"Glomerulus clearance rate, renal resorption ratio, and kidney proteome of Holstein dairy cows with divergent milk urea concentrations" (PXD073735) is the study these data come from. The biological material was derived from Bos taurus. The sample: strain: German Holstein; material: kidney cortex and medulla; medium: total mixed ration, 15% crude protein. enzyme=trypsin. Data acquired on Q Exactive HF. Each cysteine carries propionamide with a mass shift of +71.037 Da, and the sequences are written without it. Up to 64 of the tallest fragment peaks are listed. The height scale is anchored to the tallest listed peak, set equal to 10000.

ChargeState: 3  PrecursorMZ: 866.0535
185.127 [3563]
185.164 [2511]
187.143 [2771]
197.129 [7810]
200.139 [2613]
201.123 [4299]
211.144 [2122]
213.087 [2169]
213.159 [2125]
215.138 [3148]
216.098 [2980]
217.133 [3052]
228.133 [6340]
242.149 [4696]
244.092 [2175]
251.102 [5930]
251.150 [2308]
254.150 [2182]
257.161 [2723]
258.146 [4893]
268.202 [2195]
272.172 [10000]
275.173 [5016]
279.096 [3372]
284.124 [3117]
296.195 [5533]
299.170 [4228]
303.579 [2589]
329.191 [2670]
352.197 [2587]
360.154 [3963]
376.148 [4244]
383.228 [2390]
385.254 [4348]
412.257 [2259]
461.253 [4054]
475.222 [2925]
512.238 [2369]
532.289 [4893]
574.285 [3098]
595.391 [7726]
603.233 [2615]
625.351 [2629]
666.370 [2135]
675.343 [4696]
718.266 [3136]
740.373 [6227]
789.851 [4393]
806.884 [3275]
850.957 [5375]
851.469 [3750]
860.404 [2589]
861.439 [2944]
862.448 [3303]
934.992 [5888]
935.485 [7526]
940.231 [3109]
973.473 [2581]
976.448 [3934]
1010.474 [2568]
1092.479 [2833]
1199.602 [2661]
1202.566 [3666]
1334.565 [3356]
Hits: {"DYPVVSIEDPFDQDDWE(me)AWQK": "90%"}
Calculated mass: 2595.1442 Da | Error: -2.1 ppm | Share of listed intensity explained: 32% | Bond coverage: 12 of 20 | Protein match: Alpha-enolase (ENO1, Q9XSJ4) | Species: Bos taurus | Observed mass: 2595.139 Da | Order not shown by the fragments: D1-Y2, S6-D9, P10-F11, D12-D14, Q20-K21
Identified fragments:
185.127 [3563] (?)
185.164 [2511] (?)
187.143 [2771] (?)
197.129 [7810] (?)
200.139 [2613] (?)
201.123 [4299] (?)
211.144 [2122] (?)
213.087 [2169] (?)
213.159 [2125] (?)
215.138 [3148] (?)
216.098 [2980] (?)
217.133 [3052] (?)
228.133 [6340] (?)
242.149 [4696] (?)
244.092 [2175] (?)
251.102 [5930] (a2)
251.150 [2308] (?)
254.150 [2182] (?)
257.161 [2723] (y2-H2O)
258.146 [4893] (y2-NH3)
268.202 [2195] (?)
272.172 [10000] (?)
275.173 [5016] (y2)
279.096 [3372] (b2)
284.124 [3117] (?)
296.195 [5533] (int(PVV))
299.170 [4228] (?)
303.579 [2589] (?)
329.191 [2670] (?)
352.197 [2587] (?)
360.154 [3963] (int(DPF))
376.148 [4244] (b3)
383.228 [2390] (int(PVVS))
385.254 [4348] (?)
412.257 [2259] (?)
461.253 [4054] (y3)
475.222 [2925] (b4)
512.238 [2369] (?)
532.289 [4893] (y4)
574.285 [3098] (b5)
595.391 [7726] (?)
603.233 [2615] (?)
625.351 [2629] (?)
666.370 [2135] (?)
675.343 [4696] (y5)
718.266 [3136] (int(PFDQDD))
740.373 [6227] (?)
789.851 [4393] (y12++)
806.884 [3275] (?)
850.957 [5375] (?)
851.469 [3750] (?)
860.404 [2589] (?)
861.439 [2944] (y6)
862.448 [3303] (?)
934.992 [5888] (?)
935.485 [7526] (?)
940.231 [3109] (?)
973.473 [2581] (?)
976.448 [3934] (y7)
1010.474 [2568] (?)
1092.479 [2833] (?)
1199.602 [2661] (?)
1202.566 [3666] (?)
1334.565 [3356] (y10)